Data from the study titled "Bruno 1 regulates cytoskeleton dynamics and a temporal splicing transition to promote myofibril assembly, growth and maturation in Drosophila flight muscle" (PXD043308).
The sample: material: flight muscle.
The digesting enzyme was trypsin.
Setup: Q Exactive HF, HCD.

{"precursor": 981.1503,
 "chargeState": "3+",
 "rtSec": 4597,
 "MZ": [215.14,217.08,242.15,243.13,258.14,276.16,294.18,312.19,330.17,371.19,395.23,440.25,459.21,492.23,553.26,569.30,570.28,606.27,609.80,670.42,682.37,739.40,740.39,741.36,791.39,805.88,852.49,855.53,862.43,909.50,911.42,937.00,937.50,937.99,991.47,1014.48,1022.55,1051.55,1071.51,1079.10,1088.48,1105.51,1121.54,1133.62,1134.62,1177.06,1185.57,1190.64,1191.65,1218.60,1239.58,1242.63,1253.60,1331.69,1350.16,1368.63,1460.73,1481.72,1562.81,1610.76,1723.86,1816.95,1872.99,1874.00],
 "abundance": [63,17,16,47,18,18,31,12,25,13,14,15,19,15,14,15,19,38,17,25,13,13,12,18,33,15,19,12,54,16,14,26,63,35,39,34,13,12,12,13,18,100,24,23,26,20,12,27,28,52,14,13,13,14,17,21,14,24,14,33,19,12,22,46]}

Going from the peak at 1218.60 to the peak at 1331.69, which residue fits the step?
Peak-to-peak difference 113.09; matches leucine or isoleucine (L/I), residue mass 113.08.

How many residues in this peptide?
Residues: 25.

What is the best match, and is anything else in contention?
LESELQTLHSDLDELLNEAK(+57.02)NSEEK (prob. 90%)

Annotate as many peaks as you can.
* 215.14 = a2
* 217.08 = int ES
* 242.15 = int LQ
* 243.13 = b2
* 258.14 = y2-H2O
* 276.16 = y2
* 330.17 = b3
* 371.19 = int ELQ
* 459.21 = b4
* 492.23 = y4
* 553.26 = y9(2+)
* 606.27 = y5
* 609.80 = y10(2+)
* 741.36 = b13(2+)
* 791.39 = y6
* 805.88 = b14(2+)
* 862.43 = y7
* 991.47 = y8
* 1014.48 = y17(2+)
* 1051.55 = b9
* 1088.48 = y9-NH3
* 1105.51 = y9
* 1121.54 = y19(2+)
* 1177.06 = y20-NH3(2+)
* 1185.57 = y20(2+)
* 1218.60 = y10
* 1253.60 = b11
* 1331.69 = y11
* 1350.16 = y23(2+)
* 1460.73 = y12
* 1481.72 = b13
* 1610.76 = b14
* 1723.86 = b15